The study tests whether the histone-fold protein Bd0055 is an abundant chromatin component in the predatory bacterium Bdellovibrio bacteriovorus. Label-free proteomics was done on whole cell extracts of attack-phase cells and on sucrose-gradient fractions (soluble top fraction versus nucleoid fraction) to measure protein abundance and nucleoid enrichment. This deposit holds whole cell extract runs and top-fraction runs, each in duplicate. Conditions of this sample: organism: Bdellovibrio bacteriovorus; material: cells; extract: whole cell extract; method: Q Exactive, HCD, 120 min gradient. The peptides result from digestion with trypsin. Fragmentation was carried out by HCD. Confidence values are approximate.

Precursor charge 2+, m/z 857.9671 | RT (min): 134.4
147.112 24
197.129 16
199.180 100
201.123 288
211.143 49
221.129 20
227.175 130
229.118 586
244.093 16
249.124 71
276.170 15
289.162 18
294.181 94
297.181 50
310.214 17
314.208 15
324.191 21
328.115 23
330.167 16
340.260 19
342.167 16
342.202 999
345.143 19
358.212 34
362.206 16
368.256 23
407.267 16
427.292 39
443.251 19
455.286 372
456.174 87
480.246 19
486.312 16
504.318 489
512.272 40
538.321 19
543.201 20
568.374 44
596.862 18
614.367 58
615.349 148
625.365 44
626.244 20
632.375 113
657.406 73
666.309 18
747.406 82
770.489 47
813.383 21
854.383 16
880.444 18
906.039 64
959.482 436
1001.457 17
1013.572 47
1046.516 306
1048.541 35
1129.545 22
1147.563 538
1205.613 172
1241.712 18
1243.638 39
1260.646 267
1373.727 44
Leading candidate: DILIITSPDDQPLFK
Conf.: 50%
Lower-ranked matches: DILLITSPDDQPLFK, probability 50%
I/L variants: identical fragment masses.
Neutral mass: 1713.920 Da
Explained peaks, assuming the first:
- y1, 147.112
- y2, 294.181
- y3, 407.267
- y4, 504.318
- y5, 632.375
- y6, 747.406
- y8, 959.482
- y8²⁺, 480.246
- y9, 1046.516
- y10, 1147.563
- y11, 1260.646
- y12, 1373.727
- b2, 229.118
- b3, 342.202
- b4, 455.286
- b5, 568.374
- y2-H2O, 276.170
- y5-NH3, 615.349
- y10-H2O, 1129.545
- b3-H2O, 324.191
- a2, 201.123
- a3, 314.208
- a4, 427.292
- int IL-CO, 199.180
- int PL, 211.143
- int IL, 227.175
- int DQ, 244.093
- int PDD, 328.115
- int ILI, 340.260
- int PLF, 358.212
- int PDDQ, 456.174
- int PDDQPL, 666.309